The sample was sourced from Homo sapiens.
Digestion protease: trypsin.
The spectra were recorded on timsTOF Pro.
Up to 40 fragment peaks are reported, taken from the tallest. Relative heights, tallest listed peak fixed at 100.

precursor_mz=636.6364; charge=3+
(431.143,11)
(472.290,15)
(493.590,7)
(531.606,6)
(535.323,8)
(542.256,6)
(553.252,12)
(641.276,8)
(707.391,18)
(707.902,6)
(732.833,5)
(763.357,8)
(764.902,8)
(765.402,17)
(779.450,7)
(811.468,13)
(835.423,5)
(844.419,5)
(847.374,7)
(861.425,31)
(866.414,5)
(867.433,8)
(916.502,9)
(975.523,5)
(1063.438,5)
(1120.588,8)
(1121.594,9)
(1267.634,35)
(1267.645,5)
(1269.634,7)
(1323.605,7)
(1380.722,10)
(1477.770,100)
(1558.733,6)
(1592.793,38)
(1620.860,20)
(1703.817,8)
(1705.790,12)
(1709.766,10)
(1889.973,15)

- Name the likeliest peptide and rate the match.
  * ADEDPIM(+15.99)GFHQMFLLK, probability 0.99

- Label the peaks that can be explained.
  431.143: b4 | 531.606: y13(3+) | 641.276: b6 | 779.450: y6 | 861.425: y14(2+) | 916.502: y7 | 1120.588: y9 | 1121.594: y9+i | 1267.634: y10 | 1380.722: y11 | 1477.770: y12 | 1592.793: y13 | 1703.817: y14-H2O